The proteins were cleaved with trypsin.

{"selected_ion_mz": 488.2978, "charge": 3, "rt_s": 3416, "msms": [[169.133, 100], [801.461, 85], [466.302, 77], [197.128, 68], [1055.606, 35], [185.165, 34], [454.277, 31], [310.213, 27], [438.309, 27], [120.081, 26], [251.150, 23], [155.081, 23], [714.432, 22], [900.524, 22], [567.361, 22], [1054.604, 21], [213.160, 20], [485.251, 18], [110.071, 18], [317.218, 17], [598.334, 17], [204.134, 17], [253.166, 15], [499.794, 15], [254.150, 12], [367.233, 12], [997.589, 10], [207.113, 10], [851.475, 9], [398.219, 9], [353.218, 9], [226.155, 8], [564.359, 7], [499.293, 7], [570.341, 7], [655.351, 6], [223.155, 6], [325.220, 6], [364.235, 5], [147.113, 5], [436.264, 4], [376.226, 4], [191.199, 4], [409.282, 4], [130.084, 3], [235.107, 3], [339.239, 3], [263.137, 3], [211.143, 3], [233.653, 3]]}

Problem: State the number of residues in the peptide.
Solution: 14 amino acid residues.

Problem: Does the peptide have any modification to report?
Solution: No, there is none to report.

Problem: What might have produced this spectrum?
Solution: PVLVGPVSFLHLGK [very strong]

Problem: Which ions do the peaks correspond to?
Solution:
m/z 110.071: H immonium
m/z 120.081: F immonium
m/z 130.084: y1-NH3
m/z 147.113: y1
m/z 155.081: int(GP)
m/z 169.133: a2
m/z 185.165: int(VL-CO)
m/z 197.128: b2
m/z 204.134: y2
m/z 207.113: int(SF-CO)
m/z 213.160: int(VL)
m/z 223.155: int(LH-CO)
m/z 235.107: int(SF)
m/z 251.150: int(LH)
m/z 254.150: int(VGP)
m/z 310.213: b3
m/z 317.218: y3
m/z 353.218: int(VGPV)
m/z 364.235: int(LHL)
m/z 367.233: int(LVGP)
m/z 398.219: int(FLH)
m/z 409.282: b4
m/z 436.264: y4-H2O
m/z 438.309: a5
m/z 454.277: y4
m/z 466.302: b5
m/z 485.251: int(SFLH)
m/z 499.293: y9^2+
m/z 567.361: y5
m/z 714.432: y6
m/z 801.461: y7
m/z 900.524: y8
m/z 997.589: y9
m/z 1054.604: y10

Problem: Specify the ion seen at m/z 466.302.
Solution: The ion b5 accounts for m/z 466.302: the first 5 residues (PVLVG), charge 1+.

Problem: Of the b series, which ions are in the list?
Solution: b2, b3, b4 and b5.

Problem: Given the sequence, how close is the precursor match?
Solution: Calculated m/z 488.2975 implies an error of +0.5 ppm.

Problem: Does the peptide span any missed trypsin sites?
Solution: None present.